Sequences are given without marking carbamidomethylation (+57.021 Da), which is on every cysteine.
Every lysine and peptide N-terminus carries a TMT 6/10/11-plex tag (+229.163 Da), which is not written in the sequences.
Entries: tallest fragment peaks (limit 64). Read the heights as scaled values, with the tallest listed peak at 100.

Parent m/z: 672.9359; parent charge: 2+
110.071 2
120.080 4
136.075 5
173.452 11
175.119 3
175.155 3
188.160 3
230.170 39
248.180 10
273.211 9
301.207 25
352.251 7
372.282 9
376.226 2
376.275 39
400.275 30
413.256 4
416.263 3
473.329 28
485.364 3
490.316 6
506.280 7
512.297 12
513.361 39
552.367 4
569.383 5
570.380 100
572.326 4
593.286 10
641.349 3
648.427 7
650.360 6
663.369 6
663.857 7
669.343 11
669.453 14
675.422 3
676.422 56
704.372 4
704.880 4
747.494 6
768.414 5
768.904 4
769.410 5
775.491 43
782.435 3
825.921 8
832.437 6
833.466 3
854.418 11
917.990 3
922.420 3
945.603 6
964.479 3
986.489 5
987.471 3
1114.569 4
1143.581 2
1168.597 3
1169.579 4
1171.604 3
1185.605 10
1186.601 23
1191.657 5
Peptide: AVLYVPPK
Certainty: 99%
Mods: only the fixed ones
Theoretical neutral mass: 1343.8583 Da
Bond coverage: 7 of 7
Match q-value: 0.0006
Precursor neutral mass: 1343.857 Da
Identified fragments: imm(Y) = 136.075, whole tag = 230.170, a1 = 273.211, b1 = 301.207, a2 = 372.282, y1 = 376.275, b2 = 400.275, y2 = 473.329, a3 = 485.364, b3 = 513.361, y3-H2O = 552.367, y3 = 570.380, a4 = 648.427, y4 = 669.453, b4 = 676.422, a5 = 747.494, b5 = 775.491, y6 = 945.603

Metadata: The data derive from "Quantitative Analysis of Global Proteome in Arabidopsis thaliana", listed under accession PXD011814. The sample is from Arabidopsis thaliana. Sample details: material: seedling. Enzymatic digestion was performed using trypsin. Instrument: Q Exactive, HCD.